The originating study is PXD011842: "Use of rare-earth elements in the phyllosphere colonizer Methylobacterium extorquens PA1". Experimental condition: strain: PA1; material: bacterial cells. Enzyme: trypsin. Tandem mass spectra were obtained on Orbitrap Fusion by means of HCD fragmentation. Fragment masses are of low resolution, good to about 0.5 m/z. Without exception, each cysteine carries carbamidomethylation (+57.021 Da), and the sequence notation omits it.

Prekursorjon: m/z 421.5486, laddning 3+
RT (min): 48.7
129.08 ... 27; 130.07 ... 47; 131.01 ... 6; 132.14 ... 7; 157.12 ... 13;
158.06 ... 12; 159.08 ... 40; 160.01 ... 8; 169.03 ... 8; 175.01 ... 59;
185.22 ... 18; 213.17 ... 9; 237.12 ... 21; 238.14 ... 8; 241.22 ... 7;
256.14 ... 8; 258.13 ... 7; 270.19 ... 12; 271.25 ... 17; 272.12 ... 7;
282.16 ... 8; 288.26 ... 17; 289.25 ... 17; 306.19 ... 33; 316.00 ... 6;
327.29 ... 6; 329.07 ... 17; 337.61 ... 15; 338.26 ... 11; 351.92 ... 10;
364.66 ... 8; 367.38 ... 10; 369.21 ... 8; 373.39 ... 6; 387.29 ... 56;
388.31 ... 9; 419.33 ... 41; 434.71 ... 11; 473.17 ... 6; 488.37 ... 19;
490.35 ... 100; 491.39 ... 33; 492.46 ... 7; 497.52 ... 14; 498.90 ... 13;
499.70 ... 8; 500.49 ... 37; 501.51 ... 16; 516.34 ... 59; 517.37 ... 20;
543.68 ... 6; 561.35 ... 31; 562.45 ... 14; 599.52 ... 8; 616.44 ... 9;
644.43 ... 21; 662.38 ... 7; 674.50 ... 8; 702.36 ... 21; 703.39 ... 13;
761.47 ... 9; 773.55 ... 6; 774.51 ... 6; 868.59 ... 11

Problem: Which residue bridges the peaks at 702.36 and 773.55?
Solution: A residue mass of 71.04, that of alanine (A), matches the observed gap of 71.19.

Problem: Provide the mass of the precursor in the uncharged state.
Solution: 1261.624 Da, obtained as 3 × (m/z − 1.00728).

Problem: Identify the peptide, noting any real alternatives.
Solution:
1) TREEWAALMR	very strong, 99%

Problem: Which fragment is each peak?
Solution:
y4 490.35
y1 175.01
b4 516.34
b3 or b6++ 387.29
b2++ 130.07
y3 419.33
imm. W 159.08
y2 306.19
y4 isotope 491.39
y5 561.35
b5 702.36
b4 isotope 517.37
y2-H2O 288.26
y5 isotope 562.45
y1-H2O 157.12
b5 isotope 703.39
b5++ 351.92
b3-H2O 369.21
b2 258.13
b2-NH3 241.22
b6 773.55